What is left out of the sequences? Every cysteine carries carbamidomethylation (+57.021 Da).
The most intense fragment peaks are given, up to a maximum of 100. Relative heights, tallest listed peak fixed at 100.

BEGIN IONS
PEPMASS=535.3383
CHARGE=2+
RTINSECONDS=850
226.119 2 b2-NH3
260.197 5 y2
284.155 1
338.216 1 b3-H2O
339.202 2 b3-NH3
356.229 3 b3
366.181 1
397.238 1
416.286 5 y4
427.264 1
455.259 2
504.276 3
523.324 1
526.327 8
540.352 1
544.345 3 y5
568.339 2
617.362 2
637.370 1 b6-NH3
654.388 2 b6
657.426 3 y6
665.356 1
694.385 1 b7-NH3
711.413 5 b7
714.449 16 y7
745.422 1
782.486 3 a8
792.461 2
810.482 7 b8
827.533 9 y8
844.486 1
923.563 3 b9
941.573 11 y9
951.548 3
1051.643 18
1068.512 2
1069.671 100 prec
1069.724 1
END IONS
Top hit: KNIGLQGVLK
Posterior probability: 99%
Calculated mass: 1068.6655 Da | Precursor error: -3.3 ppm | Matched intensity: 77% | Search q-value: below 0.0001 | Organism: Akkermansia muciniphila | Measured neutral mass: 1068.662 Da | Stretches of unproven order: none

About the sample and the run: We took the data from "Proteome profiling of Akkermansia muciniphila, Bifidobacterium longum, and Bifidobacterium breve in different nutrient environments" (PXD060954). The specimen is from Akkermansia muciniphila ATCC BAA-835. Sample conditions: strain: ATCC BAA-835; treatment: monoculture; medium: BHI base medium; material: cell pellet; time: 24 h. The enzyme used for digestion was trypsin. The instrument used was timsTOF Pro.